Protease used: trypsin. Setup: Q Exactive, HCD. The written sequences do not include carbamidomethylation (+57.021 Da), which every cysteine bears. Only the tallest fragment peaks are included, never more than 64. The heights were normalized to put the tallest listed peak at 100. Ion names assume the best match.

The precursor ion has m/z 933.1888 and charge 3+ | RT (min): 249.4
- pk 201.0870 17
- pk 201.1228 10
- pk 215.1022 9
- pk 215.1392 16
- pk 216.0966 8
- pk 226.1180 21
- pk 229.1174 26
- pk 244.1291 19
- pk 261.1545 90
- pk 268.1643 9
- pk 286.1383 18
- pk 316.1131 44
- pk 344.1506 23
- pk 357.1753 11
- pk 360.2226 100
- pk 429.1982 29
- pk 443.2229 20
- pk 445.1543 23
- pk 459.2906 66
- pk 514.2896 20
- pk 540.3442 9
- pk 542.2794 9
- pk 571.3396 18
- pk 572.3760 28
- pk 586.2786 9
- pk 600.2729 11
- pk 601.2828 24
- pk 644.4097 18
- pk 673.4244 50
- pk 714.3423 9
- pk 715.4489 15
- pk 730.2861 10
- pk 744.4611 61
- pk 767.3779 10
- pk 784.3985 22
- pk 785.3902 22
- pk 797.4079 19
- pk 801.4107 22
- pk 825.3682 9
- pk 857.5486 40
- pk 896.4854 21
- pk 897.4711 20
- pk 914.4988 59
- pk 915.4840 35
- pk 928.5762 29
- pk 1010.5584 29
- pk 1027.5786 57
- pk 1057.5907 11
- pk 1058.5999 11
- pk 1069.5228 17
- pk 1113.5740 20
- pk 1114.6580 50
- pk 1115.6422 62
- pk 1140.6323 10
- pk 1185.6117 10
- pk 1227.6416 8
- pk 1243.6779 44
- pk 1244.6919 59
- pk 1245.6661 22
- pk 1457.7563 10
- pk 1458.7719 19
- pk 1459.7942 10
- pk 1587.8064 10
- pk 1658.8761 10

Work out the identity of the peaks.
y3 = 360.22, y2 = 261.15, y4 = 459.29, y7 = 744.46, y12 isotope = 1244.69, b9 = 914.50, b10 = 1027.58, y11 = 1114.66, y6 = 673.42, internal AED = 316.11, y12 = 1243.68, y8 = 857.55, y9 = 928.58, internal IAED = 429.20, b10-NH3 = 1010.56, y5 = 572.38, internal VE = 229.12, b6 = 601.28, y15-NH3²⁺ = 785.39, b8 = 801.41, b9-H2O = 896.49, b9-NH3 = 897.47, b4 = 443.22, y2-NH3 = 244.13, internal VEG = 286.14, internal AE = 201.09, internal TL = 215.14, internal SL = 201.12, y14 = 1457.76, internal DV = 215.10, internal SQ = 216.10

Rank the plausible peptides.
VSQQSASLLIIAEDVEGEALATLVVNK (prob. 0.90)